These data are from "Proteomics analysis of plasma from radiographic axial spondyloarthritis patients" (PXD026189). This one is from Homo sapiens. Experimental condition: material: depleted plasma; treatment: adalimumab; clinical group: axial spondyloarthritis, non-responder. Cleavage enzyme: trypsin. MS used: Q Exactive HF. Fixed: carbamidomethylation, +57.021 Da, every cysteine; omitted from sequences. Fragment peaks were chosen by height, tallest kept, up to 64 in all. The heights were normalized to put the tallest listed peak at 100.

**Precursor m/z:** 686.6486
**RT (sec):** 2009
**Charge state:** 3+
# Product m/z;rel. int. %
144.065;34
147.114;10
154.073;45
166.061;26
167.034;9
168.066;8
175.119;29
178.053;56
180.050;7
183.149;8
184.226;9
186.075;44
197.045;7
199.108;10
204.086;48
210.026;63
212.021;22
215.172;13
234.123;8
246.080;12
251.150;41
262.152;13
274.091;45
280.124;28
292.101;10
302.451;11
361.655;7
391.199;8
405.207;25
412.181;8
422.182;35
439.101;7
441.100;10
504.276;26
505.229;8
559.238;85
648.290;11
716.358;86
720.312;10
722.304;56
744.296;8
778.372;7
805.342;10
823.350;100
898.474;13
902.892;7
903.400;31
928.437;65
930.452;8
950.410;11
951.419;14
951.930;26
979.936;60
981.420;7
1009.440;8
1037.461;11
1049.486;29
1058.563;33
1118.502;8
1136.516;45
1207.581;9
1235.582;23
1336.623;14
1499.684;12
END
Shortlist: {"VGSQ[Deamidated]YRLEDSVTYHCSR": "probable"}
Mods: deamidation on Q4
Monoisotopic mass: 2056.9273 Da
Explained intensity: 38%
Backbone bonds with an ion: 10 of 16
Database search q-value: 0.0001
From protein: Complement factor B (CFB, P00751)
Location: 177-193
Protein's organism: Homo sapiens
Order not shown by the fragments: S3-D9
Assignments:
175.119 → y1
262.152 → y2
280.124 → y4 2+
361.655 → y5 2+
412.181 → y6 2+
422.182 → y3
505.229 → y8 2+
559.238 → y4
722.304 → y5
805.342 → y6-H2O
823.350 → y6
951.419 → y15 2+
979.936 → y16 2+
1009.440 → y8
1049.486 → b9
1118.502 → b10-H2O
1136.516 → b10
1235.582 → b11
1336.623 → b12
1499.684 → b13